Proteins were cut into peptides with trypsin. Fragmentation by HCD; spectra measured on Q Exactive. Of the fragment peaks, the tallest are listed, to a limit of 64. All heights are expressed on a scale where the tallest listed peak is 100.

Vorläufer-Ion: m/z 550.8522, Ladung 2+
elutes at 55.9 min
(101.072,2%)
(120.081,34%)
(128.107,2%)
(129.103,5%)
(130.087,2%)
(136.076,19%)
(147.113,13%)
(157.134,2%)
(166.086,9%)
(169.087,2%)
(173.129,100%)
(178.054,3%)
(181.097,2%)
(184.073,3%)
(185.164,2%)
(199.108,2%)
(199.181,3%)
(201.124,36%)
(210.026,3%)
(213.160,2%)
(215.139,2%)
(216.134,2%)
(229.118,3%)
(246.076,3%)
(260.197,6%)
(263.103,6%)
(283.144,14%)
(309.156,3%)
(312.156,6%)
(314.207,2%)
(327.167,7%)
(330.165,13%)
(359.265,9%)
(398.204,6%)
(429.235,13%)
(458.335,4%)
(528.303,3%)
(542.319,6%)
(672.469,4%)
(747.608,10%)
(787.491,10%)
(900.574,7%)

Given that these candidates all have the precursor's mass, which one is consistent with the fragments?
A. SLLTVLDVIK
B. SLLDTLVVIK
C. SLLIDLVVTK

Final answer: B, SLLDTLVVIK.

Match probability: 99%
Peak identities:
147.113,y_1
260.197,y_2
359.265,y_3
458.335,y_4
672.469,y_6
787.491,y_7
900.574,y_8
201.124,b_2
314.207,b_3
429.235,b_4
129.103,y_1-H2O
130.087,y_1-NH3
173.129,a_2
185.164,internal-LV-CO
213.160,internal-LV
215.139,internal-TL
229.118,internal-LD
312.156,internal-LDT-H2O
330.165,internal-LDT